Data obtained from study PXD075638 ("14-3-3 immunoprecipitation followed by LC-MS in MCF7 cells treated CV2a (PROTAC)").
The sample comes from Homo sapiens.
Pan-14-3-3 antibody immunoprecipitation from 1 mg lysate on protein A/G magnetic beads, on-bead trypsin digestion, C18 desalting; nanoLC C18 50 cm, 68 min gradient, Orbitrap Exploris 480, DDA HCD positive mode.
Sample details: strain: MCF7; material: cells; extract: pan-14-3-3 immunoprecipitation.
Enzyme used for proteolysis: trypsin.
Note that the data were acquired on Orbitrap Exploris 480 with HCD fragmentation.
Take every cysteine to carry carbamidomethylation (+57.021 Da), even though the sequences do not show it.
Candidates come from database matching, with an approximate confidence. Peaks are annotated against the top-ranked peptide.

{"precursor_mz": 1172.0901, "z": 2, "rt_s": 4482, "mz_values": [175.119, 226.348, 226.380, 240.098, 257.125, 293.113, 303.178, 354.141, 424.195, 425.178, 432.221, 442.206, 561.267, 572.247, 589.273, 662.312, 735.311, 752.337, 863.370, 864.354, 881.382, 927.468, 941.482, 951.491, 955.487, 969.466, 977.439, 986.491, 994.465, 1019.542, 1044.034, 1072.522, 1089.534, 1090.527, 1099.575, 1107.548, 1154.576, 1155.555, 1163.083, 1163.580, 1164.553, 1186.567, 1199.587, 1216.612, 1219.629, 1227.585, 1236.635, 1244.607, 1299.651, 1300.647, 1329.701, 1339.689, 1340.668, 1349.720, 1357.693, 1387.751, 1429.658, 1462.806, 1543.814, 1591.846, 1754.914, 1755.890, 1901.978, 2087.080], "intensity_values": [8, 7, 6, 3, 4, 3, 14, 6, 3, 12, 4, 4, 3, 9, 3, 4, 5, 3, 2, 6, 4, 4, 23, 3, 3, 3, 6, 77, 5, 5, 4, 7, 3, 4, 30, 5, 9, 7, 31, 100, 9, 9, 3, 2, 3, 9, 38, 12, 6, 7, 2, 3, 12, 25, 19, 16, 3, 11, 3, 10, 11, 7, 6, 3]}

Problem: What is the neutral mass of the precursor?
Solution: 2342.166 Da, the result of (m/z minus 1.00728) times 2.

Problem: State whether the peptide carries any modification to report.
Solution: No.

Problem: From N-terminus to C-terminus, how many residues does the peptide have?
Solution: The peptide is 19 residues long.

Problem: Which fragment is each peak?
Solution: 175.119 (y1); 240.098 (b2-NH3); 257.125 (b2); 293.113 (YE internal); 303.178 (y2); 354.141 (b3-NH3); 424.195 (b4-H2O); 425.178 (b4-NH3); 432.221 (y3); 442.206 (b4); 561.267 (y4); 572.247 (b5-NH3); 589.273 (b5); 662.312 (y5); 735.311 (b6-NH3); 752.337 (b6); 863.370 (b7-H2O); 864.354 (b7-NH3); 881.382 (b7); 951.491 (y15^2); 969.466 (y8-NH3); 977.439 (b8-NH3); 986.491 (y8); 994.465 (b8); 1044.034 (y17^2); 1089.534 (b9-H2O); 1090.527 (b9-NH3); 1099.575 (y9); 1107.548 (b9); 1163.083 (p-H2O^2); 1163.580 (p-NH3^2); 1216.612 (a10); 1227.585 (b10-NH3); 1236.635 (y10); 1244.607 (b10); 1329.701 (a11); 1339.689 (b11-H2O); 1340.668 (b11-NH3); 1349.720 (y11); 1357.693 (b11); 1462.806 (y12); 1591.846 (y13); 1754.914 (y14); 1901.978 (y15)

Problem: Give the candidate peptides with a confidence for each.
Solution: QQNAFYEILHLPNLTEEQR
Confidence: very high, 99%

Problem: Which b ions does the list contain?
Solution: b2, b4, b5, b6, b7, b8, b9, b10 and b11.

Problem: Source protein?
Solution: Immunoglobulin G-binding protein A (spa, P38507, Staphylococcus aureus), residues 278 to 296.

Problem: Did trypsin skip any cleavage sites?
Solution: None present.